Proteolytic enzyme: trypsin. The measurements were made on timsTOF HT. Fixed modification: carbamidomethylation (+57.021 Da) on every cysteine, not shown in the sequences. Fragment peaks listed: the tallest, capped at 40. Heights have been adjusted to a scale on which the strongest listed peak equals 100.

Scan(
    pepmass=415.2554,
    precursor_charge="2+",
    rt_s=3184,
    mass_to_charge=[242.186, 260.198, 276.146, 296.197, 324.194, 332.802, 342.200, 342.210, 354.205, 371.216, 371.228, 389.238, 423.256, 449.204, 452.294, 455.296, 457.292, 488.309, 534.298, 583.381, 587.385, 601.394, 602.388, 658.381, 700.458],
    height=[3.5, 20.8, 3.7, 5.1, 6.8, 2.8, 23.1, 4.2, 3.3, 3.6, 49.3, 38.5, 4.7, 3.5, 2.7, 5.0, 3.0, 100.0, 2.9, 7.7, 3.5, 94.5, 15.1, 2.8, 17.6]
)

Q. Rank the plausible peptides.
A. EVLVELK
Certainty: 0.99

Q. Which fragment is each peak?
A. y2 260.20 | y3 389.24 | y4 488.31 | y5 601.39 | y6 700.46 | b3 342.20 | y2-H2O 242.19 | y3-H2O 371.23 | y5-H2O 583.38 | b3-H2O 324.19 | b4-H2O 423.26

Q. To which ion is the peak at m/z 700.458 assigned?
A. What appears at m/z 700.458 is y6, namely the last 6 residues (VLVELK), charge 1+.

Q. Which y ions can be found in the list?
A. y2, y3, y4, y5 and y6.

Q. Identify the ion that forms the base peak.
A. m/z 488.309: y4, the last 4 residues (VELK), charge 1+.